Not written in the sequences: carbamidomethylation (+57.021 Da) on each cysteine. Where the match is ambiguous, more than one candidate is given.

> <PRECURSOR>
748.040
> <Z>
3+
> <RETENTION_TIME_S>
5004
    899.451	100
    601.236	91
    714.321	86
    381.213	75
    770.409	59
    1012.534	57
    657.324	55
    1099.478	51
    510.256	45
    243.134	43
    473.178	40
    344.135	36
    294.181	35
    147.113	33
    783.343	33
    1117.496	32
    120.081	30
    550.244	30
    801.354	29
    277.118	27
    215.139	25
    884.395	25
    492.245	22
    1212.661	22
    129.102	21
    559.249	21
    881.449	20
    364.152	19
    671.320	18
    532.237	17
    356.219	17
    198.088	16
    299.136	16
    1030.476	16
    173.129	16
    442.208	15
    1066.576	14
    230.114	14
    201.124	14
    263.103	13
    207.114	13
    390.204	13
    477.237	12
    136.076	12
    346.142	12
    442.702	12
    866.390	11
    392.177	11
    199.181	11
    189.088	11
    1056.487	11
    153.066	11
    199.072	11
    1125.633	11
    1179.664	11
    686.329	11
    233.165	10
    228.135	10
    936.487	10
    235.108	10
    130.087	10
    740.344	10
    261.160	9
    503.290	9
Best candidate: (carb)-YHEQLSTQSLIELFESFK (0.99)
Bond coverage: 15 of 17
Protein match: Clathrin heavy chain 1 (CLTC, Q00610)
Protein positions: 689-706
Taxon: Homo sapiens
Peak labels: y7 899.45, b4 601.24, b5 714.32, y3 381.21, y6 770.41, y8 1012.53, y5 657.32, b9-H2O 1099.48, y4 510.26, IE internal 243.13, b3 473.18, b2 344.14, y2 294.18, y1 147.11, b6-H2O 783.34, b9 1117.50, imm(F) 120.08, b9-H2O++ 550.24, b6 801.35, FE internal 277.12, IE-CO internal 215.14, b7-H2O 884.40, y4-H2O 492.25, y10 1212.66, y1-H2O 129.10, b9++ 559.25, y7-H2O 881.45, FES internal 364.15, LIE internal 356.22, LS-CO internal 173.13, TQ internal 230.11, LS internal 201.12, SF-CO internal 207.11, ELF internal 390.20, LFES internal 477.24, imm(Y) 136.08, FES-H2O internal 346.14, b7-H2O++ 442.70, b6-H2O++ 392.18, ST internal 189.09, a5 686.33, LF-CO internal 233.17, SF internal 235.11, y1-NH3 130.09, LF internal 261.16, IELF internal 503.29

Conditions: Origin (species): Homo sapiens. Sample details: clinical group: histologically normal; time: adult; material: monocytes; extract: basic reversed-phase peptide fractionation; method: basic reversed-phase fractionation, LTQ Orbitrap Elite; fraction: 05. Digestion of the proteins employed trypsin. Fragmentation was carried out by HCD.